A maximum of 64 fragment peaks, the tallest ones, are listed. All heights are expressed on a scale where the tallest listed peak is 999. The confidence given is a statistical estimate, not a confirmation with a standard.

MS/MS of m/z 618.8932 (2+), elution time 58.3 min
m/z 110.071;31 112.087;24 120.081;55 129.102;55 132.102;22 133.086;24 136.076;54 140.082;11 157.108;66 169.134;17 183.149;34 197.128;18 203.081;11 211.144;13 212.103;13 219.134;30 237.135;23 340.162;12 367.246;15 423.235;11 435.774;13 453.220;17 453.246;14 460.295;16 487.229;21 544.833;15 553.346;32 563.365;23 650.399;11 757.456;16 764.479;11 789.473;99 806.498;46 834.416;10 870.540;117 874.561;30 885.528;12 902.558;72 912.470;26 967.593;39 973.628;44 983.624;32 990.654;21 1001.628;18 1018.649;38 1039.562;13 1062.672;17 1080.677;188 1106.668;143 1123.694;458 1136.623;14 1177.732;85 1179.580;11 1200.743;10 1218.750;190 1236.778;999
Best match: RPLPVSRLVSL (0.99)
Modified residues: none
Formula: C56H101N17O14
Precursor error: +0.4 ppm
Backbone bonds with an ion: 9 of 10
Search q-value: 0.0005
From protein: Proteasome subunit alpha type-1 (PSMA1, P25786)
Residues: 101-111
Organism: Homo sapiens
Neutral mass: 1235.772 Da
Order not fixed by the main ion series: P4-V5
Annotation:
m/z 1236.778: p
m/z 1080.677: y10
m/z 870.540: y8
m/z 789.473: b7-NH3
m/z 902.558: b8-NH3
m/z 806.498: b7
m/z 1018.649: b9
m/z 983.624: y9
m/z 553.346: b10(2+)
m/z 219.134: y2
m/z 112.087: R-NH3 immonium
m/z 237.135: b2-NH3
m/z 563.365: b5
m/z 132.102: y1
m/z 990.654: a9
m/z 1001.628: b9-NH3
m/z 1062.672: y10-H2O
m/z 460.295: b8(2+)
m/z 367.246: b3
m/z 544.833: b10-NH3(2+)
m/z 435.774: y8(2+)
m/z 650.399: b6

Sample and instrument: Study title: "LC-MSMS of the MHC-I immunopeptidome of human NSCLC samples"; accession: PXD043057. Source organism: Homo sapiens. Recorded for this sample: material: lung tumor tissue; clinical group: non-small cell lung carcinoma; extract: MHC class I immunoprecipitation (W6/32), eluted peptides. No enzymatic digestion preceded the measurement of these peptides. MS/MS acquired on orbitrap.